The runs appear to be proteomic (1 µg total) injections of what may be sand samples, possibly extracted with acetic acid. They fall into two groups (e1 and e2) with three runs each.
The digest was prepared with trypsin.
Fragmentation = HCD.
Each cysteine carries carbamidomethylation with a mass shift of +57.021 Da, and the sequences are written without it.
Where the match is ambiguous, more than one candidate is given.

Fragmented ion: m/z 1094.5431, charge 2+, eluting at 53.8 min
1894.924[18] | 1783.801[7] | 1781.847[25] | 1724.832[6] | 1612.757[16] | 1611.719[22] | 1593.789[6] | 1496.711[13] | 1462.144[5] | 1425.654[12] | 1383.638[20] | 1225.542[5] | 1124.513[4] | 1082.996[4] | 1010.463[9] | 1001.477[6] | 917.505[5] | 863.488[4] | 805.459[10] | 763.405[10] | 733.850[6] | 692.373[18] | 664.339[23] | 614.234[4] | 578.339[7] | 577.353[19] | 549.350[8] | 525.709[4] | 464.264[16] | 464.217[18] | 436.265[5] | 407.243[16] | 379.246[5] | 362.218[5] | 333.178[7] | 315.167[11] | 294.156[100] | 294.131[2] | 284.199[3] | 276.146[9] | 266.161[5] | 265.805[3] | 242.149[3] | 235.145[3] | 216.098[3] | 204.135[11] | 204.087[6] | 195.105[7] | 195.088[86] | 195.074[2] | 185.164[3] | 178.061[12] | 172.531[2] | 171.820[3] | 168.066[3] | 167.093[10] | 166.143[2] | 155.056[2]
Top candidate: GHVIGIDLGTTNSCVSIMEGK
Probability correct: 99%
Molecular formula: C91H154N26O32S2; Calculated monoisotopic mass: 2187.0664 Da; Mass error: +2.4 ppm; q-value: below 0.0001
Ion assignments: {"a2": 167.09, "b2": 195.09, "y2": 204.14, "int TN": 216.10, "a3": 266.16, "b3-H2O": 276.15, "int IGI": 284.20, "b3": 294.16, "y3-H2O": 315.17, "y3": 333.18, "a4": 379.25, "b4": 407.24, "a5": 436.27, "y4": 464.22, "b5": 464.26, "a6": 549.35, "b6": 577.35, "y6": 664.34, "b7": 692.37, "y7": 763.41, "b8": 805.46, "y9": 1010.46, "y10": 1124.51, "y11": 1225.54, "y13": 1383.64, "b14": 1425.65, "y14": 1496.71, "b16-H2O": 1593.79, "y15": 1611.72, "y17": 1781.85, "y18": 1894.92}